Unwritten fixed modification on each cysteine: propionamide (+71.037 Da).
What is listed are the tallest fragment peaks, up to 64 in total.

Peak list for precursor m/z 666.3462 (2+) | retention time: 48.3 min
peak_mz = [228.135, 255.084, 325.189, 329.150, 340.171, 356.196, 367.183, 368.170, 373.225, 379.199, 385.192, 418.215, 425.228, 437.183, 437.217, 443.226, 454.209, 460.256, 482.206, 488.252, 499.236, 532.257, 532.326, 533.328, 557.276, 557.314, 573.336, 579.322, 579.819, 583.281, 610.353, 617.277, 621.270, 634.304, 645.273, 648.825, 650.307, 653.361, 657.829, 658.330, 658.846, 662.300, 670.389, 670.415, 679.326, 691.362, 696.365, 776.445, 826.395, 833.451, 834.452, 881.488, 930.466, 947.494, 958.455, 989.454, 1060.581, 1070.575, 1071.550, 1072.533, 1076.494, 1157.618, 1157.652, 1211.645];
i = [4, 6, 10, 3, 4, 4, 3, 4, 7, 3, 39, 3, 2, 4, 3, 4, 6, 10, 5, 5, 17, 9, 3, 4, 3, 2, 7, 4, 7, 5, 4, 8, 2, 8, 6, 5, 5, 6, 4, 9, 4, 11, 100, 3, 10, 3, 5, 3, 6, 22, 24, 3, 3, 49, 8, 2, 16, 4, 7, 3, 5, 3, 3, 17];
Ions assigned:
670.389	y6
947.494	y8
385.192	b3
834.452	y7 13C
833.451	y7
499.236	b4
1060.581	y9
662.300	b5
325.189	internal-PIN
460.256	y4
634.304	a5
373.225	y3
573.336	y5
645.273	b5-NH3
653.361	y6-NH3
488.252	internal-PINY
482.206	b4-NH3
579.322	y10++
657.829	p-NH3++
356.196	y3-NH3
228.135	internal-IN
443.226	y4-NH3
930.466	y8-NH3
367.183	b3-H2O
1157.618	y10
First choice: CPINYPLSPTR [confident, 99%]
Monoisotopic mass: 1330.6704 Da
Mass error: +5.6 ppm
Share of listed intensity explained: 66%
Backbone bonds with an ion: 8 of 10
Taxon: Homo sapiens
Measured neutral mass: 1330.678 Da
Termini: one end was not made by the enzyme
Residues whose order the peaks leave open: P9-R11

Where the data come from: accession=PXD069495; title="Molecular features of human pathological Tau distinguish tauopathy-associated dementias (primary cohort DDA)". The analysed material came from Homo sapiens. Experimental condition: material: cerebral cortex; clinical group: Alzheimer disease; extract: sarkosyl-insoluble fraction. The protease used was trypsin. Instrument for these spectra: timsTOF Pro.